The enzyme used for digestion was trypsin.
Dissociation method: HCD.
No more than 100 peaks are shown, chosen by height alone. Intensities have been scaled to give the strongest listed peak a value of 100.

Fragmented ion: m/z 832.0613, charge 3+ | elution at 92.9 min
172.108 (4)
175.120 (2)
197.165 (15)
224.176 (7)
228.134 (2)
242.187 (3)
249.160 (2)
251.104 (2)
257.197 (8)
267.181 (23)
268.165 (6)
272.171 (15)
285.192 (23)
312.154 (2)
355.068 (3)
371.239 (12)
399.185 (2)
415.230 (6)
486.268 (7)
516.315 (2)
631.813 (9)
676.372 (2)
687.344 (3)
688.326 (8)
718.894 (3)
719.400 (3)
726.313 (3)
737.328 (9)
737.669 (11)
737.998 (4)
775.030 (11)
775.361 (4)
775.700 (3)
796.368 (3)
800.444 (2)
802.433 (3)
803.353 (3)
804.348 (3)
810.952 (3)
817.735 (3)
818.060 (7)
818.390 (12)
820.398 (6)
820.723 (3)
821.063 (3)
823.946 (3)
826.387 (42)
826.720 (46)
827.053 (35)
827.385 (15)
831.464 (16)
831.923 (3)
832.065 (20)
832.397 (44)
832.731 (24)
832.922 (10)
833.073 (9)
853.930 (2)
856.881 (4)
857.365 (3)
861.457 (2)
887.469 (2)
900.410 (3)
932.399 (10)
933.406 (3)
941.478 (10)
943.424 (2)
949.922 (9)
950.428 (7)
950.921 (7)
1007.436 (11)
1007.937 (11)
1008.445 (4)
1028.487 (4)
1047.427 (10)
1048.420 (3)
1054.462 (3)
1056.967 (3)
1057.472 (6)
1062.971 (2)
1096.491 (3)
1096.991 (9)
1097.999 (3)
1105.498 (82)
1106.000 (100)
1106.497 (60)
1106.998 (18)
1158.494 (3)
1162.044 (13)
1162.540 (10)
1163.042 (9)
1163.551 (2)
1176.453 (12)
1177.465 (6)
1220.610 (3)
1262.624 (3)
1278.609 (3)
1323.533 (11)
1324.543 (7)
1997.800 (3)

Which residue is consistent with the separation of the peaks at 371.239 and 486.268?
A gap of 115.029 fits aspartate (D), residue mass 115.027.

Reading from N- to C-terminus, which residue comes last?
R (arginine).

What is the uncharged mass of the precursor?
The calculation (m/z − 1.00728) × 3 returns 2493.162 Da.

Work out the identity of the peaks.
mz,ion
175.120,y1 +R
272.171,y2 +P
371.239,y3 +V
486.268,y4 +D
688.326,y6 +SD
803.353,y7 +D
932.399,y8 +E
1047.427,y9 +D
1176.453,y10 +E
1323.533,y11 +F
726.313,y12(2+) +K
856.881,y14(2+) +FN
949.922,y16(2+) +SV
1007.436,y17(2+) +D
1056.967,y18(2+) +V
1105.498,y19(2+) +P
1162.044,y20(2+) +L
775.030,y20(3+)
172.108,b1 +(carb)-K
285.192,b2 +L
1096.491,y19-H2O(2+)
1096.991,y19-NH3(2+)
267.181,b2-H2O
268.165,b2-NH3
257.197,a2
826.387,p-NH3(3+)
832.065,p(3+)
312.154,int PVD
399.185,int PVDS
775.361,y20(3+) iso1
775.700,y20(3+) iso2
826.720,p-NH3(3+) iso1
827.053,p-NH3(3+) iso2
827.385,p-NH3(3+) iso3
832.397,p(3+) iso1
832.731,p(3+) iso2
933.406,y8 iso1
950.428,y16(2+) iso1
1007.937,y17(2+) iso1
1008.445,y17(2+) iso2
1057.472,y18(2+) iso1
1106.000,y19(2+) iso1
1106.497,y19(2+) iso2
1106.998,y19(2+) iso3
1162.540,y20(2+) iso1
1163.042,y20(2+) iso2
1163.551,y20(2+) iso3
1177.465,y10 iso1
1324.543,y11 iso1

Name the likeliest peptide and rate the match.
(carb)-KLPVDSVFNKFEDEDSDDVPR (high)